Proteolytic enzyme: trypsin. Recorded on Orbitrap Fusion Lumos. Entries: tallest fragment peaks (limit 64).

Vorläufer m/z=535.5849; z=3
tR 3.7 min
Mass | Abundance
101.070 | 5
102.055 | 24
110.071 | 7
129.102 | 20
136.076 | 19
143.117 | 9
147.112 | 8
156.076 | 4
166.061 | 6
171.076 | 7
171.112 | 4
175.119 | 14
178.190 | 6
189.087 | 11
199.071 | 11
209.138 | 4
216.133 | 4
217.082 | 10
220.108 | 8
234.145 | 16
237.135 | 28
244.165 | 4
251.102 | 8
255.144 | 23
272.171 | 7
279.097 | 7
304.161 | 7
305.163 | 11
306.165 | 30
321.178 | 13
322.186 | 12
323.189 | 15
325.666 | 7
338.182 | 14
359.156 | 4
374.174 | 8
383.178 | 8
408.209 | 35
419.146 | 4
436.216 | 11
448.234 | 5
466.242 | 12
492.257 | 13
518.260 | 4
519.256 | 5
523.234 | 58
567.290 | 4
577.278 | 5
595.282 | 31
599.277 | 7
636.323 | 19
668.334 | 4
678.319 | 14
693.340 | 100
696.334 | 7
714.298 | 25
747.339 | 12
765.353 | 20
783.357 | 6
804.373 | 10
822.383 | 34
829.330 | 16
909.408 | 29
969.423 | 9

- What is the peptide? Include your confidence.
  VHTQETSEGLDSSSK
Probability: 99%
Next best: n/a

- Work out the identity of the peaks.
  Imm-Q 101.070 | Imm-E 102.055 | Imm-H 110.071 | y1-H2O 129.102 | int. GL-CO 143.117 | y1 147.112 | int. TS-H2O 171.076 | int. GL 171.112 | int. TS 189.087 | int. SE-H2O 199.071 | a2 209.138 | y2-H2O 216.133 | int. SE 217.082 | y2 234.145 | b2 237.135 | y3 321.178 | b3 338.182 | int. TQE 359.156 | b7-H2O²⁺ 383.178 | y4 408.209 | b4-H2O 448.234 | b4 466.242 | y5 523.234 | a5 567.290 | b5-H2O 577.278 | b5 595.282 | b11²⁺ 599.277 | y6 636.323 | a6 668.334 | b6-H2O 678.319 | y7 693.340 | b6 696.334 | b7-H2O 765.353 | b7 783.357 | y8-H2O 804.373 | y8 822.383 | y9 909.408 | b9 969.423

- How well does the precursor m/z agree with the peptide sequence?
  The error is +0.2 ppm, given a calculated m/z of 535.5848.

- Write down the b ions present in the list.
  b2, b3, b4, b5, b6, b7, b9 and b11.